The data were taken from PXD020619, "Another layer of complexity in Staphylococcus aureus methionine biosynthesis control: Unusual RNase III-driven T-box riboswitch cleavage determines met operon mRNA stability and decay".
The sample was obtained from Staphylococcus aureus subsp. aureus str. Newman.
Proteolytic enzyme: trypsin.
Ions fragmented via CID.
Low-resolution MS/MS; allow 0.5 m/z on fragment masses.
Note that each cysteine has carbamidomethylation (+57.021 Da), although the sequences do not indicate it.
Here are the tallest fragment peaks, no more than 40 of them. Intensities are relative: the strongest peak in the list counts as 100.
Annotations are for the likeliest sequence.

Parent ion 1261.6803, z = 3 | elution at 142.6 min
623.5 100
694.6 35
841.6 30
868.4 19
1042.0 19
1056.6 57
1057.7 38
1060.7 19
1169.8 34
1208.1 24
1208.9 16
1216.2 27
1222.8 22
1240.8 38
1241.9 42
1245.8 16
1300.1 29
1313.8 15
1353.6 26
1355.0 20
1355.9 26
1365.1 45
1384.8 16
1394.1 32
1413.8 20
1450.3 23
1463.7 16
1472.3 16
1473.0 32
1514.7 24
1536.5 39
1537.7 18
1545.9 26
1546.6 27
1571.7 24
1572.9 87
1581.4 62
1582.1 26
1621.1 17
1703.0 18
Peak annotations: 623.5 [y5+]; 694.6 [y6+]; 841.6 [y7+]; 1056.6 [y9+]; 1169.8 [y10+]; 1208.1 [y21++]; 1536.5 [b27-H2O++]; 1222.8 [b11-H2O+ or y11-H2O+]; 1240.8 [y11+ or b11+]; 1057.7 [y9+ isotope]
Likeliest peptide: ALNDETLQIELEK[Label:13C(6)15N(2)]PVPYINQLLALNTFAPQNEK[Label:13C(6)15N(2)]
Match confidence: 90%
Calculated monoisotopic mass: 3782.0113 Da
Explained intensity: 34%
Bonds covered: 6 of 32
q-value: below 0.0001
Residues whose order the peaks leave open: A1-E12, K13-A23, N25-T26, P29-K33